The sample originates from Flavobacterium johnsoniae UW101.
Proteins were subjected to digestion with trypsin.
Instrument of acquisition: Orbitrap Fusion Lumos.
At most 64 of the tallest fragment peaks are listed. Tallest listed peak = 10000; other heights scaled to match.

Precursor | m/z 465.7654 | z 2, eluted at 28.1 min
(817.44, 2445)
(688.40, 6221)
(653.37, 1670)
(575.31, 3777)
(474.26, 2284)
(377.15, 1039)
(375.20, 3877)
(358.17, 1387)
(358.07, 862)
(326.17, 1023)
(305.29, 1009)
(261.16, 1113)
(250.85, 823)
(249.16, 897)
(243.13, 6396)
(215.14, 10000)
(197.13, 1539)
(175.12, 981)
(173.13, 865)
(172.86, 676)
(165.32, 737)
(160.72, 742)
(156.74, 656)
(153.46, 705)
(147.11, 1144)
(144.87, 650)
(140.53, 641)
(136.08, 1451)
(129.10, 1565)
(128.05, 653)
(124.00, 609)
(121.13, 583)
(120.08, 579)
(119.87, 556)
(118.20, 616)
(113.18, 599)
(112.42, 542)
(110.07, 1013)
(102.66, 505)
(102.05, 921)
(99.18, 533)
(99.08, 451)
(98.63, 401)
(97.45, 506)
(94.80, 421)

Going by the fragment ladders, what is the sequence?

The neutral mass calculated from the precursor m/z 465.7654 and charge 2+ is 929.516 Da.

Stepping through the y ions from the C-terminus, beginning from water plus a proton (19.018):
y1 147.11: +128.09 = K
y2 261.16: +114.05 = N
y3 375.20: +114.04 = N
y4 474.26: +99.06 = V
y5 575.31: +101.05 = T
y6 688.40: +113.09 = L/I
y7 817.44: +129.04 = E
Taking the last y ion from MH+ leaves 113.08 = L/I

Sequence matched: LELTVNNK (theoretical mass 929.518 Da). The ladders do not distinguish L from I.

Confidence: firm
Ion assignments: 102.05 immonium E; 129.10 y1-H2O; 147.11 y1; 215.14 a2; 243.13 b2; 261.16 y2; 358.17 y3-NH3; 375.20 y3; 474.26 y4; 575.31 y5; 688.40 y6; 817.44 y7